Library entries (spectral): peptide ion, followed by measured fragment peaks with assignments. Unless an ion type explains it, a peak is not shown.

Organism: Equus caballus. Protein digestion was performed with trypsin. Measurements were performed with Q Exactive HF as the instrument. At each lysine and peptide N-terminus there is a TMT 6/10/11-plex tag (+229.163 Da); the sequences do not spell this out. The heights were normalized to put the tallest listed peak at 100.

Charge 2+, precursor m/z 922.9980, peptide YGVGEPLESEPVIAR
158.092;4 [y1-NH3]
175.119;27 [y1]
229.129;7 [y2-NH3]
230.170;100 [whole tag]
342.213;5 [y3-NH3]
365.239;13 [a1]
381.248;4 [int. PVIA]
393.233;14 [b1]
450.255;20 [b2]
521.329;9 [a3]
538.335;4 [y5-NH3]
549.323;14 [b3]
555.361;33 [y5]
606.345;8 [b4]
707.391;9 [a5]
735.387;31 [b5]
771.438;15 [y7]
900.478;4 [y8]
945.518;4 [b7]
1074.565;6 [b8]
1110.613;21 [y10]
1290.636;8 [b10]
1296.679;11 [y12]
1452.767;15 [y14]
1486.771;4 [b12]
Estimated probability: 0.99

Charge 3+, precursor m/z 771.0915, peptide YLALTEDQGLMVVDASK
186.087;11 [int. QG]
187.071;9 [int. DA]
203.121;18 [int. MV-CO]
230.170;100 [whole tag]
231.097;10 [int. TE]
231.116;10 [int. MV]
244.093;18 [int. DQ]
301.114;13 [int. DQG]
346.124;17 [int. TED]
376.276;79 [y1]
393.233;12 [b1]
463.308;71 [y2]
506.318;24 [b2]
534.345;80 [y3]
577.355;60 [b3]
649.372;86 [y4]
690.439;90 [b4]
748.440;90 [y5]
773.475;16 [b5-H2O]
791.486;43 [b5]
847.512;39 [y6]
920.529;35 [b6]
978.551;24 [y7]
1035.556;39 [b7]
1163.615;14 [b8]
1220.636;65 [b9]
1333.727;14 [b10]
Estimated probability: 0.99

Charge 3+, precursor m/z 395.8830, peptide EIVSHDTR
110.072;100 [imm. H]
112.087;3 [imm. R-NH3]
158.092;5 [y1-NH3]
175.119;17 [y1]
197.103;2 [int. SH-CO]
225.098;6 [int. SH]
230.170;30 [whole tag]
253.093;5 [int. HD]
259.140;2 [y2-NH3]
264.630;11 [y4^2]
276.167;50 [y2]
308.146;3 [y5^2]
331.218;10 [a1]
340.125;3 [int. SHD]
359.212;55 [b1]
391.193;15 [y3]
444.302;11 [a2]
472.297;40 [b2]
528.253;9 [y4]
543.370;3 [a3]
571.365;17 [b3]
597.273;4 [y5-H2O]
615.284;14 [y5]
640.387;3 [b4-H2O]
658.397;7 [b4]
714.352;2 [y6]
Estimated probability: 0.99

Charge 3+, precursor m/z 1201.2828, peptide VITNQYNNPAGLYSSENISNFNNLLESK
120.081;7 [imm. F]
136.076;38 [imm. Y]
141.102;8 [int. PA-CO]
169.097;17 [int. PA]
217.082;7 [int. SE]
226.118;42 [int. PAG]
228.134;6 [int. NI]
229.093;12 [int. NN]
230.170;54 [whole tag]
244.093;7 [int. EN]
251.102;6 [int. YS]
262.118;7 [int. NF]
301.243;12 [a1]
329.238;27 [b1]
331.124;9 [int. SEN]
339.202;15 [int. PAGL]
376.275;43 [y1]
418.156;7 [int. SSEN]
442.322;36 [b2]
463.307;85 [y2]
502.266;6 [int. PAGLY]
543.371;21 [b3]
574.342;9 [y3-H2O]
592.350;68 [y3]
657.413;26 [b4]
705.434;63 [y4]
757.474;10 [a5]
785.472;65 [b5]
818.519;22 [y5]
920.538;8 [a6]
932.561;27 [y6]
948.535;46 [b6]
1029.582;7 [y7-NH3]
1046.607;34 [y7]
1062.578;56 [b7]
1148.628;12 [a8]
1159.595;23 [b8-NH3]
1176.621;100 [b8]
1193.672;24 [y8]
1307.714;17 [y9]
1344.714;16 [b10]
1377.724;12 [y10-NH3]
1384.710;6 [b11-NH3]
1394.748;54 [y10]
1401.732;21 [b11]
1507.828;6 [y11]
1514.812;17 [b12]
1621.867;7 [y12]
1622.868;8 [y12 isotope]
1750.920;6 [y13]
1924.977;7 [y15]
Estimated probability: 0.99